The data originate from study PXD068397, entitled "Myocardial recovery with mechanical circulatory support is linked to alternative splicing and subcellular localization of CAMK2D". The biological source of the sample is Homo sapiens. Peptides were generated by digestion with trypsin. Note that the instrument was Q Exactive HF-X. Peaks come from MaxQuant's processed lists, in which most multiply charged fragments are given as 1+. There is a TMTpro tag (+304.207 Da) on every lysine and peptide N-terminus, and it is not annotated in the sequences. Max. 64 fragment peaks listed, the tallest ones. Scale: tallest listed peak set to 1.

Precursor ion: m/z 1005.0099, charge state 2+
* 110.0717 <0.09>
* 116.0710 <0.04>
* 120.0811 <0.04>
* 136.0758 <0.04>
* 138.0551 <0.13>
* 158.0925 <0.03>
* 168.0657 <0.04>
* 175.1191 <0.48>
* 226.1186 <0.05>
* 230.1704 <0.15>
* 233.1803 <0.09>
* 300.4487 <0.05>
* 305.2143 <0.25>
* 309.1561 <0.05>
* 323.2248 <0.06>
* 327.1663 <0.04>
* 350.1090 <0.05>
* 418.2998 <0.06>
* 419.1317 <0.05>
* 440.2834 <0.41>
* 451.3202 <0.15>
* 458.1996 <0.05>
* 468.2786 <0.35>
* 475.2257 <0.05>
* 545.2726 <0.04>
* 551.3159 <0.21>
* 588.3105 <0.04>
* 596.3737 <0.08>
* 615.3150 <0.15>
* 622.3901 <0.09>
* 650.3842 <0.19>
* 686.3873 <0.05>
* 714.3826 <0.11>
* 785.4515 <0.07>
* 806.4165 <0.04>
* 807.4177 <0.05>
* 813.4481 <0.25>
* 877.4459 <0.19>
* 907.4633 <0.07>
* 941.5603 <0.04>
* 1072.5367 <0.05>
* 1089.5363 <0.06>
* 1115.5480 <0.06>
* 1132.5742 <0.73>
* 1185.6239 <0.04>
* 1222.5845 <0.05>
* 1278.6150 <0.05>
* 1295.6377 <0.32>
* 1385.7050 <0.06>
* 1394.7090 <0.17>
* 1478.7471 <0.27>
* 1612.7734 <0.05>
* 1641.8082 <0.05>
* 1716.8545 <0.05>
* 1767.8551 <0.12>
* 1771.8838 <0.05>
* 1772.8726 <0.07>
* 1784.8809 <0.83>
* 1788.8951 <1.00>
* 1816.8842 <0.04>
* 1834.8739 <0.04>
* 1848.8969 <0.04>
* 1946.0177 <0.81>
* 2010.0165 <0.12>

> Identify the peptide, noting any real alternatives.
YM[+15.9949]VYPQTFALNADR 99%

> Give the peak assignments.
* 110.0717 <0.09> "?"
* 116.0710 <0.04> "?"
* 120.0811 <0.04> "imm. F"
* 136.0758 <0.04> "imm. Y"
* 138.0551 <0.13> "?"
* 158.0925 <0.03> "y1-NH3"
* 168.0657 <0.04> "?"
* 175.1191 <0.48> "y1"
* 226.1186 <0.05> "?"
* 230.1704 <0.15> "?"
* 233.1803 <0.09> "?"
* 300.4487 <0.05> "?"
* 305.2143 <0.25> "intact tag"
* 309.1561 <0.05> "internal PQT-H2O"
* 323.2248 <0.06> "?"
* 327.1663 <0.04> "internal PQT"
* 350.1090 <0.05> "?"
* 418.2998 <0.06> "?"
* 419.1317 <0.05> "?"
* 440.2834 <0.41> "a1"
* 451.3202 <0.15> "?"
* 458.1996 <0.05> "y4-NH3"
* 468.2786 <0.35> "b1"
* 475.2257 <0.05> "y4"
* 545.2726 <0.04> "internal PQTFA"
* 551.3159 <0.21> "b2-CH4SO"
* 588.3105 <0.04> "y5"
* 596.3737 <0.08> "?"
* 615.3150 <0.15> "b2"
* 622.3901 <0.09> "?"
* 650.3842 <0.19> "b3-CH4SO"
* 686.3873 <0.05> "a3"
* 714.3826 <0.11> "b3"
* 785.4515 <0.07> "?"
* 806.4165 <0.04> "y7"
* 807.4177 <0.05> "?"
* 813.4481 <0.25> "b4-CH4SO"
* 877.4459 <0.19> "b4"
* 907.4633 <0.07> "y8"
* 941.5603 <0.04> "?"
* 1072.5367 <0.05> "?"
* 1089.5363 <0.06> "?"
* 1115.5480 <0.06> "y10-NH3"
* 1132.5742 <0.73> "y10"
* 1185.6239 <0.04> "?"
* 1222.5845 <0.05> "?"
* 1278.6150 <0.05> "y11-NH3"
* 1295.6377 <0.32> "y11"
* 1385.7050 <0.06> "?"
* 1394.7090 <0.17> "y12"
* 1478.7471 <0.27> "?"
* 1612.7734 <0.05> "?"
* 1641.8082 <0.05> "?"
* 1716.8545 <0.05> "?"
* 1767.8551 <0.12> "?"
* 1771.8838 <0.05> "?"
* 1772.8726 <0.07> "?"
* 1784.8809 <0.83> "?"
* 1788.8951 <1.00> "?"
* 1816.8842 <0.04> "b13-H2O"
* 1834.8739 <0.04> "?"
* 1848.8969 <0.04> "?"
* 1946.0177 <0.81> "?"
* 2010.0165 <0.12> "?"

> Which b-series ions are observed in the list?
b1, b2, b3 and b4.

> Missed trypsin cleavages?
No missed cleavages.